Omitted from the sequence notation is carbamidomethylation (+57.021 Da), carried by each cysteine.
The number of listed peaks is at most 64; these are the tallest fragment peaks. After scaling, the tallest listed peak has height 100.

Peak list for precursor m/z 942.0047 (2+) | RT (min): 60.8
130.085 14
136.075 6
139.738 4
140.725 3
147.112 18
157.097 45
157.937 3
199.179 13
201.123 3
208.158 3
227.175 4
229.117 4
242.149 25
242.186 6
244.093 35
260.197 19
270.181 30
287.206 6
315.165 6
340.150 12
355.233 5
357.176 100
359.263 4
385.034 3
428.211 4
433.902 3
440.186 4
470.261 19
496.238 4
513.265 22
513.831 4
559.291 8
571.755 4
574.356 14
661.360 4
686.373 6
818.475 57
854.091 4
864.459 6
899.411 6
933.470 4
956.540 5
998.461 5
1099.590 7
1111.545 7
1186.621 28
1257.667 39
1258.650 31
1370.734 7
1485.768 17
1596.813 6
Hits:
- (+43.01)-ILQDIASGSHPFSQVLK - 99%
Modified residues: carbamylation on the N-terminus
Chemical formula: C84H135N23O26
Monoisotopic mass: 1881.9949 Da
Precursor error: -0.0 ppm
Intensity explained: 78%
Backbone bonds with an ion: 12 of 16
Protein: NADH-ubiquinone oxidoreductase 75 kDa subunit, mitochondrial (NDUFS1, P28331)
Location: 451-467
Residues whose order the peaks leave open: G8-H10, P11-F12, S13-Q14
Peak assignments: 147.112: y1, 260.197: y2, 359.263: y3, 574.356: y5, 818.475: y7, 1099.590: y10, 1186.621: y11, 1257.667: y12, 1370.734: y13, 1485.768: y14, 157.097: b1, 270.181: b2, 513.265: b4, 130.085: y1-NH3, 1596.813: y15-NH3, 496.238: b4-NH3, 242.186: a2, 201.123: internal DI-CO, 229.117: internal DI, 242.149: internal LQ, 244.093: internal QD, 315.165: internal SQV, 357.176: internal LQD, 428.211: internal QDIA, 470.261: internal LQDI, 559.291: internal PFSQV

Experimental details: Material from Homo sapiens was analysed. Protease: trypsin. The data were collected using HCD fragmentation.